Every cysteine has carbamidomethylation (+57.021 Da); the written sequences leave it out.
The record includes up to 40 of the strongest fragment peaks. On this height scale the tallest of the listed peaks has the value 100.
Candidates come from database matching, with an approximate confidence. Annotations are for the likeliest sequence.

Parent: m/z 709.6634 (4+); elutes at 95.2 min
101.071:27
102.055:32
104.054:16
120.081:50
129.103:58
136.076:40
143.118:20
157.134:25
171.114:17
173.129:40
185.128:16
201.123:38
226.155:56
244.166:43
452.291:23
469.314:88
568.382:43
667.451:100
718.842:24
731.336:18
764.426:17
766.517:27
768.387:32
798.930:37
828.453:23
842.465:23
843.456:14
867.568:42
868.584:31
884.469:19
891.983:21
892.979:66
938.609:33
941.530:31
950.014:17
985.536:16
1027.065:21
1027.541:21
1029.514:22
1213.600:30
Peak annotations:
- 244.166: y2
- 469.314: y4
- 568.382: y5
- 667.451: y6
- 766.517: y7
- 867.568: y8
- 938.609: y9
- 201.123: b2
- 842.465: b8
- 941.530: b9
- 764.426: b14^2
- 828.453: b15^2
- 892.979: b16^2
- 129.103: y1-H2O
- 226.155: y2-H2O
- 452.291: y4-NH3
- 884.469: b16-NH3^2
- 173.129: a2
- 157.134: internal-IA-CO
- 185.128: internal-IA
- 101.071: imm(Q)
- 102.055: imm(E)
- 104.054: imm(M)
Top candidate: SILKLDGDVLMKDVQEIATVVVPKPK
Certainty: firm, 99%
PTMs: none; Elemental formula: C128H223N31O38S; Intensity explained: 67%; Organism: Homo sapiens; Residues whose order the peaks leave open: S1-I2, L3-D8, L10-V14, P23-K24, P25-K26

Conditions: Sample origin: Homo sapiens. Sample details: extract: whole proteome; method: triplex SILAC (light/medium/heavy), basic reversed-phase fractionation, Q Exactive; silac mix: light DMSO, medium lenalidomide 1 uM, heavy lenalidomide 10 uM; fraction: 08. Enzymatic digestion was performed using trypsin. The data were collected using HCD fragmentation.